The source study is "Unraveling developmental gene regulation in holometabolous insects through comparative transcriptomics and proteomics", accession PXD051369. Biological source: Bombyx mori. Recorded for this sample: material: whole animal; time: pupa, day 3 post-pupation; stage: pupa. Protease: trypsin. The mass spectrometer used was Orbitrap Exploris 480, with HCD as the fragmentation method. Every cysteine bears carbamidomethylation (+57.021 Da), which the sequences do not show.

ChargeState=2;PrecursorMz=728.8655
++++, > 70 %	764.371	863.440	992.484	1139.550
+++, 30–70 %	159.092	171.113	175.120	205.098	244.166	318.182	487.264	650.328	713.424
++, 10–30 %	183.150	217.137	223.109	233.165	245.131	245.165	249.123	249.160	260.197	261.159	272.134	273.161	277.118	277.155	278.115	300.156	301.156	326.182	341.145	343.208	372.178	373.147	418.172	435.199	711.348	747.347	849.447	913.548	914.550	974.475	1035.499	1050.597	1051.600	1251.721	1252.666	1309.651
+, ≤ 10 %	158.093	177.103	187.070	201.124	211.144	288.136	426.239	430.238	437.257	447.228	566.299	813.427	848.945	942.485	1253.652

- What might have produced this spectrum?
  FGLFEVNYGSPAR (prob. 99%)

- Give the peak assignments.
  158.093	y1-NH3
171.113	internal GL
175.120	y1
177.103	a2
205.098	b2
233.165	internal LF-CO
249.123	internal FE-CO
261.159	internal LF
277.118	internal FE
278.115	internal NY
318.182	b3
326.182	y3-NH3
343.208	y3
430.238	y4
447.228	internal GLFE
487.264	y5
650.328	y6
747.347	y7-NH3
764.371	y7
863.440	y8
974.475	y9-H2O
992.484	y9
1139.550	y10
1309.651	y12

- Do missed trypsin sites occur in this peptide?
  It has none.